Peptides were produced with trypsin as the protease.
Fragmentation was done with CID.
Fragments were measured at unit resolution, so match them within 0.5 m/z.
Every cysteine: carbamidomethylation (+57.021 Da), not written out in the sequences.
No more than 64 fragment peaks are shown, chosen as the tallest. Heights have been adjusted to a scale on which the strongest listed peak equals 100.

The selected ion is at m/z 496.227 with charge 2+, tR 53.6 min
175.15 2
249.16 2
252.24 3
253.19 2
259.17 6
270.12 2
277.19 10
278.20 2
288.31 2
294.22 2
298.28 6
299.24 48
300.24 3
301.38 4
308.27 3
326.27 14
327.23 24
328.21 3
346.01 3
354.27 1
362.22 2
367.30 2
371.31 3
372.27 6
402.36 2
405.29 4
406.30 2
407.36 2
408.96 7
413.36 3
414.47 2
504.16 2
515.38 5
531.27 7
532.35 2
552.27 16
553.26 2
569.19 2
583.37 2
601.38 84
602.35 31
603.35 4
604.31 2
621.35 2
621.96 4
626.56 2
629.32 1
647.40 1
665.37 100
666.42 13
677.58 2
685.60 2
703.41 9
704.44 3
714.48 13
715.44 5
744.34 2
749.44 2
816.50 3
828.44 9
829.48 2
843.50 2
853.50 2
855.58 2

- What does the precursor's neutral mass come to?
  Subtract 1.00728 from the m/z and multiply the result by 2: 990.439 Da.

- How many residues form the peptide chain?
  Residues: 7.

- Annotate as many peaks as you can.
  552.27 (y4), 665.37 (y5), 828.44 (y6), 327.23 (b2), 569.19 (b4), 405.29 (y3-H2O), 299.24 (a2), 553.26 (y4 13C), 666.42 (y5 13C), 829.48 (y6 13C)

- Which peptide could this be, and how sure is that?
  * YYLEEM[Oxidation]K, near certain

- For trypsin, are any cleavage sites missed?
  Missed cleavages: none.

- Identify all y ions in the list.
  y4, y5 and y6.